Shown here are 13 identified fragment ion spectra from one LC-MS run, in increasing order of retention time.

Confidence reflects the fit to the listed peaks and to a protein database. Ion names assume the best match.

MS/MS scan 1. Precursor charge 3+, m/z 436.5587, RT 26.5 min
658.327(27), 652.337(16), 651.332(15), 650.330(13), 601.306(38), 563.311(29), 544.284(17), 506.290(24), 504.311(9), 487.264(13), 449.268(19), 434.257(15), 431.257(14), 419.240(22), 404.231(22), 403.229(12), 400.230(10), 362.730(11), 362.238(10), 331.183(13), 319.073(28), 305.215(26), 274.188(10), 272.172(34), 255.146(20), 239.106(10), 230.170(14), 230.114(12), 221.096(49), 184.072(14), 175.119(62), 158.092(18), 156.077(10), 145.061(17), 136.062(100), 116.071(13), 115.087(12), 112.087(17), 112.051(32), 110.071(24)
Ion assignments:
y1: 175.119
y2: 272.172
y3: 400.230
y4: 487.264
y5: 544.284
y6: 601.306
y7: 658.327
b1: 362.238
b2: 449.268
b3: 506.290
b4: 563.311
y1-NH3: 158.092
y2-NH3: 255.146
b2-H2O: 431.257
internal-SG: 145.061
imm(R-NH3): 112.087
intact tag: 305.215
Proposed sequence: [+304.2071]-GSGGSGGGSQPR
Estimated confidence: confident, 99%

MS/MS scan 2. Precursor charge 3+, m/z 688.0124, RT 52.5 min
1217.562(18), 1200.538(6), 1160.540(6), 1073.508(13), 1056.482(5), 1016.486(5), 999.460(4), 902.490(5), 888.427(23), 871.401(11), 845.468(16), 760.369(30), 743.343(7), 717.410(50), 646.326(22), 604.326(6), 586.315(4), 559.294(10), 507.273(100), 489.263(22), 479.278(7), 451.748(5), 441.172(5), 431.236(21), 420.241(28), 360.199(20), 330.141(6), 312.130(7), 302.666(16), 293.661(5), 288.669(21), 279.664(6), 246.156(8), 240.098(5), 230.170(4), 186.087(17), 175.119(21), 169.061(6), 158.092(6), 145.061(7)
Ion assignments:
y1: 175.119
y3: 360.199
y4: 431.236
y5: 559.294
y6: 646.326
y7: 760.369
y8: 888.427
y9: 1016.486
y10: 1073.508
y11: 1160.540
y12: 1217.562
b1: 420.241
b2: 507.273
b3: 604.326
b4: 717.410
b5: 845.468
b6: 902.490
y1-NH3: 158.092
y7-NH3: 743.343
y8-NH3: 871.401
y9-NH3: 999.460
y10-NH3: 1056.482
y12-NH3: 1200.538
b2-H2O: 489.263
b3-H2O: 586.315
a2: 479.278
internal-GS: 145.061
internal-QG: 186.087
internal-QNS-H2O: 312.130
internal-QNS: 330.141
Proposed sequence: [+304.2071]-DSPLQGSGQQNSQAGQR
Estimated confidence: confident, 99%

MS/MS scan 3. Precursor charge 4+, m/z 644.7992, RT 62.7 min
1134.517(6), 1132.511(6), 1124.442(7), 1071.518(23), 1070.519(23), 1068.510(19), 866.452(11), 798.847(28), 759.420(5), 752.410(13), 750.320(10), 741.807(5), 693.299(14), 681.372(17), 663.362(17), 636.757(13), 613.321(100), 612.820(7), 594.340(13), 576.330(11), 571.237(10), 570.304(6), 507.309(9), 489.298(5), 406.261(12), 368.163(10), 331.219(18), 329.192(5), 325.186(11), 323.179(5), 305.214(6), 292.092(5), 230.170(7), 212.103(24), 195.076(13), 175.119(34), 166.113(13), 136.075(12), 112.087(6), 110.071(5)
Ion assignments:
y1: 175.119
y2: 331.219
y2^2: 166.113
y5^2: 368.163
y8^2: 571.237
y9^2: 636.757
y10^2: 693.299
y11^2: 750.320
y12^2: 798.847
b1: 406.261
b2: 507.309
b3: 594.340
b4: 681.372
b5: 752.410
b6: 866.452
y8-NH3: 1124.442
y11-NH3^2: 741.807
b2-H2O: 489.298
b3-H2O: 576.330
b4-H2O: 663.362
internal-NP: 212.103
internal-PNL: 325.186
imm(R-NH3): 112.087
imm(Y): 136.075
intact tag: 305.214
Proposed sequence: [+304.2071]-TTSSANNPNLMYQDEC[+57.0215]DRR
Estimated confidence: confident, 99%

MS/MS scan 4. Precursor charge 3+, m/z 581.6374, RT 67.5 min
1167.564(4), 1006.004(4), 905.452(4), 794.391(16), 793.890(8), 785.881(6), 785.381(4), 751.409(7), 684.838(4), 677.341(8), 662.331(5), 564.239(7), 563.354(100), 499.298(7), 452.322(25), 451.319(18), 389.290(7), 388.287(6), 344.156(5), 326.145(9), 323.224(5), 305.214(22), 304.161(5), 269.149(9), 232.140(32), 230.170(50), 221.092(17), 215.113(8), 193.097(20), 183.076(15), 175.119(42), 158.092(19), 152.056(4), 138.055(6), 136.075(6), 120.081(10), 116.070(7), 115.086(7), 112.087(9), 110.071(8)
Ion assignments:
y1: 175.119
y6: 751.409
y10: 1167.564
y11^2: 662.331
b9^2: 684.838
y1-NH3: 158.092
imm(R-NH3): 112.087
imm(F): 120.081
intact tag: 305.214
Proposed sequence: [+304.2071]-DRSAEETFQLSR
Estimated confidence: fairly confident, 90%

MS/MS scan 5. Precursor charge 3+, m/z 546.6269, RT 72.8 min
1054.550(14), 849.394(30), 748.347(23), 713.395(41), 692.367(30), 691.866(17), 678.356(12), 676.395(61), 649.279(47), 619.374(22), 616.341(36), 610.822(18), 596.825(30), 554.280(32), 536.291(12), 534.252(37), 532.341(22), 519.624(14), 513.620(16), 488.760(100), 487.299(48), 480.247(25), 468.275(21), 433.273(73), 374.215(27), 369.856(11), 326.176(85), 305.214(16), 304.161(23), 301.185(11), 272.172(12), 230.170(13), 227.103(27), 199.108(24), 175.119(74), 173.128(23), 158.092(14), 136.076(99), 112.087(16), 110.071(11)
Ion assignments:
y1: 175.119
y2: 304.161
y4: 534.252
y5: 649.279
y6: 748.347
y7: 849.394
b1: 433.273
b2: 532.341
b3: 619.374
b4: 676.395
y1-NH3: 158.092
imm(R-NH3): 112.087
intact tag: 305.214
Proposed sequence: [+304.2071]-QVSGLTVDTEER
Estimated confidence: confident, 99%
Probably co-isolated: [+304.2071]-RRDEDMLYSPELAQR (4+, m/z 546.54): y3 374.215, y4 487.299, y5 616.341, y6 713.395

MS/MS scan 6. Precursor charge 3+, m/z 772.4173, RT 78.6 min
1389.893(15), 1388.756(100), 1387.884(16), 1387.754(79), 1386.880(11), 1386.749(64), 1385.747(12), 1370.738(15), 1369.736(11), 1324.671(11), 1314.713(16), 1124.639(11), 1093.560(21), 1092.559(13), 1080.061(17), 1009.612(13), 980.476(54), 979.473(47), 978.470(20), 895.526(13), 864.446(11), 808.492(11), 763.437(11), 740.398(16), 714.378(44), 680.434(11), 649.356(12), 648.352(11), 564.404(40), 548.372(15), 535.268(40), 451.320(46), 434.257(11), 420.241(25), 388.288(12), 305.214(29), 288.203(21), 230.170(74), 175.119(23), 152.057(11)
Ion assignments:
y1: 175.119
y2: 288.203
y6: 714.378
b1: 434.257
intact tag: 305.214
Proposed sequence: [+304.2071]-ELK[+304.2071]EQYSDAPEEIR
Estimated confidence: fairly confident, 90%

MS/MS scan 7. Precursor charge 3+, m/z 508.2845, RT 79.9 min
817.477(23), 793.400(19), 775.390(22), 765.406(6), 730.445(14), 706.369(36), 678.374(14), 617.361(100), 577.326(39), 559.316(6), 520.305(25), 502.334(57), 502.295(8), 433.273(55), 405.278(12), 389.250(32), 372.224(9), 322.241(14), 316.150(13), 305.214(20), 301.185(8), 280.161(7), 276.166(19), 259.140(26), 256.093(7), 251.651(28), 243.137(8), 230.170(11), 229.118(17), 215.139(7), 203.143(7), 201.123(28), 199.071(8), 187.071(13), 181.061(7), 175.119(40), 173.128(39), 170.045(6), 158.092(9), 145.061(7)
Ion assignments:
y1: 175.119
y2: 276.166
y3: 389.250
y4: 502.334
y5: 617.361
y6: 730.445
y7: 817.477
b1: 433.273
b2: 520.305
b3: 577.326
b4: 706.369
b5: 793.400
y1-NH3: 158.092
y2-NH3: 259.140
y3-NH3: 372.224
b2-H2O: 502.295
b3-H2O: 559.316
b5-H2O: 775.390
a1: 405.278
a4: 678.374
a5: 765.406
internal-SG: 145.061
internal-SI-CO: 173.128
internal-GE: 187.071
internal-SI: 201.123
internal-IT: 215.139
internal-ID: 229.118
internal-SID: 316.150
intact tag: 305.214
Proposed sequence: [+304.2071]-QSGESIDIITR
Estimated confidence: confident, 99%

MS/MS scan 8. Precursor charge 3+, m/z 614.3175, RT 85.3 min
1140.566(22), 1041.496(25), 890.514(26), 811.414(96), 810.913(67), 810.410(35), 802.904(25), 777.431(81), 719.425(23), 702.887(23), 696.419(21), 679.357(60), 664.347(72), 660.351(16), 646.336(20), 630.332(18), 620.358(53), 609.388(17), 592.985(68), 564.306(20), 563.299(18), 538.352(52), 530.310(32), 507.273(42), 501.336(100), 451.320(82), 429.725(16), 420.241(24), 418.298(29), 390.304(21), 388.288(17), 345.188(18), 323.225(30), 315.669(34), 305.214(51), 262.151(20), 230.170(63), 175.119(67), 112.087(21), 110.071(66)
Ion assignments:
y1: 175.119
y2: 262.151
b1: 420.241
b2: 507.273
b3: 620.358
b4: 719.425
y3-CH4SO: 345.188
y5-CH4SO: 630.332
precursor-CH4SO^3: 592.985
imm(R-NH3): 112.087
intact tag: 305.214
Proposed sequence: [+304.2071]-DSIVAELDREM[+15.9949]SR
Estimated confidence: fairly confident, 90%

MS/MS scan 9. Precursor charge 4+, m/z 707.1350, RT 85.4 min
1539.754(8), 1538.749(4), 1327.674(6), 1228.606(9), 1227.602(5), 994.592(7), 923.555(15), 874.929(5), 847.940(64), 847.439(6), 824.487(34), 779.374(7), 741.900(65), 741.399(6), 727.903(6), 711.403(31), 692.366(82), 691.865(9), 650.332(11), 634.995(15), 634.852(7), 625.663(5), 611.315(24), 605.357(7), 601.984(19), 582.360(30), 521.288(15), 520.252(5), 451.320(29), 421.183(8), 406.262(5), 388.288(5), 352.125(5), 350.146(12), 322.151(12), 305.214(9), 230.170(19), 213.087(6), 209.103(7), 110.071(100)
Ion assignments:
y1: 451.320
y2: 582.360
y3: 711.403
y4: 824.487
y5: 923.555
y6: 994.592
b1: 406.262
b2: 521.288
b3: 650.332
b4: 779.374
b6^2: 634.852
b7^2: 692.366
b8^2: 741.900
b10^2: 847.940
b11^3: 611.315
b12^3: 634.995
internal-HA: 209.103
internal-PD: 213.087
internal-PDH: 350.146
internal-PDHA: 421.183
internal-PDHAV: 520.252
internal-GK[+304.2071]D: 605.357
imm(H): 110.071
intact tag: 305.214
Proposed sequence: [+304.2071]-TDEEGK[+304.2071]DVPDHAVLEMK[+304.2071]
Estimated confidence: confident, 99%

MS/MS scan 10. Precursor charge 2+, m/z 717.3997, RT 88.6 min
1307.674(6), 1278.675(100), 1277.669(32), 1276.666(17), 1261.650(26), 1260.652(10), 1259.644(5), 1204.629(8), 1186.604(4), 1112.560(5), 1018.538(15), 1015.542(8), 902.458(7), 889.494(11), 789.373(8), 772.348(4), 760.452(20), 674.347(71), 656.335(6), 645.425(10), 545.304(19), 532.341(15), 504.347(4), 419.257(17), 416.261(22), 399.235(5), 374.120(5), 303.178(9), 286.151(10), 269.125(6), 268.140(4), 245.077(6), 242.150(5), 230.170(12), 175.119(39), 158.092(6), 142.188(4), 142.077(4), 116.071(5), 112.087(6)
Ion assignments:
y1: 175.119
y2: 303.178
y3: 416.261
y4: 545.304
y5: 674.347
y6: 789.373
y7: 902.458
y8: 1015.542
b1: 419.257
b2: 532.341
b3: 645.425
b4: 760.452
b5: 889.494
b6: 1018.538
y1-NH3: 158.092
y2-NH3: 286.151
y3-NH3: 399.235
y5-H2O: 656.335
y6-NH3: 772.348
a2: 504.347
internal-LQ: 242.150
internal-DE: 245.077
internal-DEE: 374.120
imm(R-NH3): 112.087
Proposed sequence: [+304.2071]-NLLDEELQR
Estimated confidence: confident, 99%

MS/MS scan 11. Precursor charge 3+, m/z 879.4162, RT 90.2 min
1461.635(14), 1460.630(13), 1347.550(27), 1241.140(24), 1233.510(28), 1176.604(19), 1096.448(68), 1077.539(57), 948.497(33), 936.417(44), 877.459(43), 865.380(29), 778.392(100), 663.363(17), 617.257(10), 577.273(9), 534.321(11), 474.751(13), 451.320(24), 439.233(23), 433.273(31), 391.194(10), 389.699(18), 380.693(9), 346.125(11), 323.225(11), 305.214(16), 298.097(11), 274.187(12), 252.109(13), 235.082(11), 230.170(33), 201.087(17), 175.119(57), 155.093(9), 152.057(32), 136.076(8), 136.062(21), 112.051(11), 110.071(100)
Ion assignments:
y1: 175.119
y3: 391.194
y4: 577.273
y7: 865.380
y8: 936.417
y9: 1096.448
y10: 1233.510
y10^2: 617.257
y11: 1347.550
y12: 1460.630
b1: 433.273
b2: 534.321
b3: 663.363
b4: 778.392
b5: 877.459
b6: 948.497
b7: 1077.539
b8: 1176.604
internal-AE: 201.087
internal-NH: 252.109
internal-HC[+57.0215]: 298.097
internal-TED: 346.125
imm(H): 110.071
intact tag: 305.214
y12+i: 1461.635
Proposed sequence: [+304.2071]-QTEDVAEVLNHC[+57.0215]ASSNWSER
Estimated confidence: confident, 99%

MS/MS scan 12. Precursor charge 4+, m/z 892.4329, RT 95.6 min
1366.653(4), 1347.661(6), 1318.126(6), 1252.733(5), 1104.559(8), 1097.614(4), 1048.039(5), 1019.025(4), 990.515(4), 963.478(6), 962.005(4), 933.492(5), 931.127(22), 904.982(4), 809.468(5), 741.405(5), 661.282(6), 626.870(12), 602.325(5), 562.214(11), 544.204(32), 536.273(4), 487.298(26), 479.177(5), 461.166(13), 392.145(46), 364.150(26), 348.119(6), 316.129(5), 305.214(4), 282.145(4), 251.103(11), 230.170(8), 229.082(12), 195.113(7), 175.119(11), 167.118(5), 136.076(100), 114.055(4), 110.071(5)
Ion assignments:
y1: 175.119
y4: 487.298
y5: 602.325
y8: 1252.733
y8^2: 626.870
y10^2: 741.405
y15^2: 904.982
y16^2: 933.492
y17^2: 962.005
y18^2: 990.515
y19^2: 1019.025
y22^2: 1104.559
y28^2: 1347.661
y29^3: 931.127
y30^3: 963.478
b1: 114.055
b2: 229.082
b3: 392.145
b4: 479.177
b4-H2O: 461.166
b5-H2O: 562.214
b6-H2O: 661.282
a3: 364.150
internal-PP-CO: 167.118
internal-PP: 195.113
internal-YS: 251.103
internal-PPS: 282.145
imm(Y): 136.076
intact tag: 305.214
Proposed sequence: [+42.0106]-ADYSTVPPPSSGSAGGGGGGGGGGGVNDAFK[+304.2071]DALQR
Estimated confidence: confident, 99%

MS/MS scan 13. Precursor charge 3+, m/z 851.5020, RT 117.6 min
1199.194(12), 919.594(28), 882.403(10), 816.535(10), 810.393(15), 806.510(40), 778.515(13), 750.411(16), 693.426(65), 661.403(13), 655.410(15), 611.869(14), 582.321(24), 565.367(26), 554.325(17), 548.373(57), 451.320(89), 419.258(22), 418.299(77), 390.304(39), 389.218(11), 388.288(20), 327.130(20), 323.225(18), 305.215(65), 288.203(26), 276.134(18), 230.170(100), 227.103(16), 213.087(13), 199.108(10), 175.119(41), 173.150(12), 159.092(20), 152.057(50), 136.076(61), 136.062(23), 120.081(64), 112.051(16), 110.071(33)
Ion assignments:
y1: 451.320
b1: 418.299
b2: 565.367
b3: 693.426
b4: 806.510
b5: 919.594
a1: 390.304
a4: 778.515
internal-FQI: 389.218
imm(F): 120.081
imm(Y): 136.076
intact tag: 305.215
Proposed sequence: [+304.2071]-IFQILYANEGESK[+304.2071]K[+304.2071]
Estimated confidence: fairly confident, 90%

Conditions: The sample was taken from Homo sapiens. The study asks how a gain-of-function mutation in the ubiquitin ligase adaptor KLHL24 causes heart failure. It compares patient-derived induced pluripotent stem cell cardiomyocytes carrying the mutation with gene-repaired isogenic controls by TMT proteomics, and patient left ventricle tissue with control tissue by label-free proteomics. The proteins were cleaved with trypsin. Precursors were fragmented using HCD; instrument: Orbitrap Exploris 480.